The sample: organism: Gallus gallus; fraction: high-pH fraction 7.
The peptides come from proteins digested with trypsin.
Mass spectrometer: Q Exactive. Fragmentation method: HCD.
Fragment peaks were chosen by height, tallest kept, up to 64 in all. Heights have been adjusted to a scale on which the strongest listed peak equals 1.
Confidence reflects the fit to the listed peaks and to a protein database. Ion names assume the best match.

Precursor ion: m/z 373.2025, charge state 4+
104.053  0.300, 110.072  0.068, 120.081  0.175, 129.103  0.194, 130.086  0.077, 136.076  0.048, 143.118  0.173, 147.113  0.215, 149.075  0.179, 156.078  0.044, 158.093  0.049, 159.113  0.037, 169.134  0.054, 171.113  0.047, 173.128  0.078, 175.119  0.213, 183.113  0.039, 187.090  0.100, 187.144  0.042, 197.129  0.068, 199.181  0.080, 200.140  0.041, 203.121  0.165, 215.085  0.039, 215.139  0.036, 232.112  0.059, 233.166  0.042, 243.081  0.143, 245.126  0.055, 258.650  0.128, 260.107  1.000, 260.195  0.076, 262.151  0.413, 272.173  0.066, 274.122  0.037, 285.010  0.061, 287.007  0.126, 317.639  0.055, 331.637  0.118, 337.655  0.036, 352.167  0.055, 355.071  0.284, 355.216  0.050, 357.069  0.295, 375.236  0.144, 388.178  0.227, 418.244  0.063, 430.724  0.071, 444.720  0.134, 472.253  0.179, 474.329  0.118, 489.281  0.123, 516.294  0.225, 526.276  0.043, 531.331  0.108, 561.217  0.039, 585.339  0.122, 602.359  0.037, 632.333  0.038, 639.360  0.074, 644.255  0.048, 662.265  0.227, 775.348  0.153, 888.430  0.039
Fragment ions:
175.119: y1 +R
262.151: y2 +S
375.236: y3 +L
489.281: y4 +N
602.359: y5 +I
662.265: b6
331.637: b6^2
775.348: b7 +L
388.178: b7^2
888.430: b8 +I
444.720: b8^2
158.093: y1-NH3
245.126: y2-NH3
472.253: y4-NH3
585.339: y5-NH3
644.255: b6-H2O
110.072: imm H
Rank 1: TDGHNHLIINLSR
Match confidence: 99%
Alternatives: n/a
Formula: C63H104N22O20 | Error: +0.8 ppm | Intensity explained: 30% | Taxon: Gallus gallus | Measured neutral mass: 1488.781 Da | Order not fixed by the main ion series: T1-H6